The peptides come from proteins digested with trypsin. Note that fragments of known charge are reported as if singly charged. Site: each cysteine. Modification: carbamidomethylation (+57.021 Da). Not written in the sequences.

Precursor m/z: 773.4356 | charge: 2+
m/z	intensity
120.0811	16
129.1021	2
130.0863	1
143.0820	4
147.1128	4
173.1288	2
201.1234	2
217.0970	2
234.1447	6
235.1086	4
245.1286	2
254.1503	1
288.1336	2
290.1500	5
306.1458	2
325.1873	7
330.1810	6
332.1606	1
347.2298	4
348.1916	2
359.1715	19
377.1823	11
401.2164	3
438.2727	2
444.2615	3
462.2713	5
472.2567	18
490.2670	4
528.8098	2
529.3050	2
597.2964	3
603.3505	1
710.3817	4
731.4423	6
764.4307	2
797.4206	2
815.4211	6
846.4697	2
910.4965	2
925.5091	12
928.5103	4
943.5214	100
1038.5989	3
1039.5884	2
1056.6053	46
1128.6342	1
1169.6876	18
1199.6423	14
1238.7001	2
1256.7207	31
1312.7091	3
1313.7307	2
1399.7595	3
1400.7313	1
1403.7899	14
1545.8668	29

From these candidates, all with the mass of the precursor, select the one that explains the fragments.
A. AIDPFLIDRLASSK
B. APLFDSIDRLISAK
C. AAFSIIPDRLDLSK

Best fit: C
A count of matched b and y ions gives 4 for A, 2 for B and 18 for C.

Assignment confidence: secure
Assigned peaks: 943.5214 [y8+]; 1056.6053 [y9+]; 1256.7207 [y11+]; 1545.8668 [precursor+]; 359.1715 [b4-H2O+]; 1169.6876 [y10+]; 120.0811 [immonium F]; 1403.7899 [y12+]; 1199.6423 [b11+]; 925.5091 [y8-H2O+]; 377.1823 [b4+]; 234.1447 [y2+]; 330.1810 [internal FSI-H2O]; 731.4423 [y6+]; 290.1500 [b3+]; 462.2713 [a5+]; 143.0820 [b2+]; 235.1086 [internal FS]; 147.1128 [y1+]; 710.3817 [internal PDRLDL]; 490.2670 [b5+]; 347.2298 [y3+]; 1038.5989 [y9-H2O+]; 597.2964 [internal PDRLD]; 1399.7595 [b13+]; 1039.5884 [y9-NH3+]; 348.1916 [internal FSI]; 797.4206 [b8-H2O+]; 1238.7001 [y11-H2O+]; 846.4697 [y7+]; 129.1021 [y1-H2O+]; 528.8098 [y9++]; 217.0970 [internal FS-H2O]; 288.1336 [internal AFS-H2O]; 764.4307 [precursor-H2O++]; 173.1288 [internal SI-CO]; 306.1458 [internal AFS]; 201.1234 [internal SI]; 603.3505 [b6+]; 130.0863 [y1-NH3+]